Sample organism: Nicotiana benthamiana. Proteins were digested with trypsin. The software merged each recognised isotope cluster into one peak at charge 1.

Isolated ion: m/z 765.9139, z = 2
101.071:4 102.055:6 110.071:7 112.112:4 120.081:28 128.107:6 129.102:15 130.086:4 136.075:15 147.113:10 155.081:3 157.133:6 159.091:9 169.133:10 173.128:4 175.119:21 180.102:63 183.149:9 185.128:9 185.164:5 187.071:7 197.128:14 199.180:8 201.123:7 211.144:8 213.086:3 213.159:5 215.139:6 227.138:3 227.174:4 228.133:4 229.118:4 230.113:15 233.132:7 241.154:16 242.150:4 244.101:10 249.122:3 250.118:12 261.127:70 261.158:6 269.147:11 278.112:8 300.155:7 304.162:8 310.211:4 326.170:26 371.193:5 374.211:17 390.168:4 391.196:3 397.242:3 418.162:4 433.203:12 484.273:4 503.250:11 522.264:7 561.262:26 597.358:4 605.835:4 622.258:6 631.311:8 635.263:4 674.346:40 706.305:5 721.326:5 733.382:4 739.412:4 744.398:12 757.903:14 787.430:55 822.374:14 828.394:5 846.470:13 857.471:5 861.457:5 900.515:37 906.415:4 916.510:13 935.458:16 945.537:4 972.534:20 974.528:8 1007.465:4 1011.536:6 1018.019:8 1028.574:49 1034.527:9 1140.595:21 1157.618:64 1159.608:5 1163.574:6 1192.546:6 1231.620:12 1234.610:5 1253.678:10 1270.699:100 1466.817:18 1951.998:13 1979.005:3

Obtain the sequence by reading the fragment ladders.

The precursor at m/z 765.9139 with charge 2+ has a neutral mass of 1529.813 Da.

y ions read from the C-terminal end; the starting point is water plus a proton (19.018):
y1 175.119: +156.101 = R
y2 304.162: +129.043 = E
y3 433.203: +129.041 = E
y4 561.262: +128.059 = Q
y5 674.346: +113.084 = L/I
y6 787.430: +113.084 = L/I
y7 900.515: +113.085 = L/I
y8 1028.574: +128.059 = Q
y9 1157.618: +129.044 = E
y10 1270.699: +113.081 = L/I
What is left from the last y ion to MH+: 260.12 = a mass that would fit L/I + M(+15.99), or P + Y

The b-ion series, read from the N-terminus, with a start of 1.007 (one proton):
b2 261.127: +260.120 = a mass that would fit L/I + M(+15.99), or P + Y
b3 374.211: +113.084 = L/I
b4 503.250: +129.039 = E
b5 631.311: +128.061 = Q
b6 744.398: +113.087 = L/I
b7 857.471: +113.073 = L/I

What the steps support is [260.120 Da]LEQLLLQEER; they leave the rest open. L = Leu or Ile.

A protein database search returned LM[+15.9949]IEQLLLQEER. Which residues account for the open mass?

Gap 260.120 -> LM[+15.9949] (260.119)
Its calculated mass is 1529.812 Da, and the precursor gives 1529.813.

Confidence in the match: 0.99
Identified fragments:
  101.071 Imm-Q
  102.055 Imm-E
  175.119 y1
  197.128 b2-CH4SO
  199.180 int LL-CO
  227.174 int LL
  233.132 a2
  242.150 int QL
  261.127 b2
  304.162 y2
  310.211 b3-CH4SO
  371.193 int IEQ
  374.211 b3
  390.168 int M[+15.9949]IE
  433.203 y3
  484.273 int IEQL
  503.250 b4
  561.262 y4
  631.311 b5
  674.346 y5
  744.398 b6
  787.430 y6
  857.471 b7
  900.515 y7
  1028.574 y8
  1140.595 y9-NH3
  1157.618 y9
  1253.678 y10-NH3
  1270.699 y10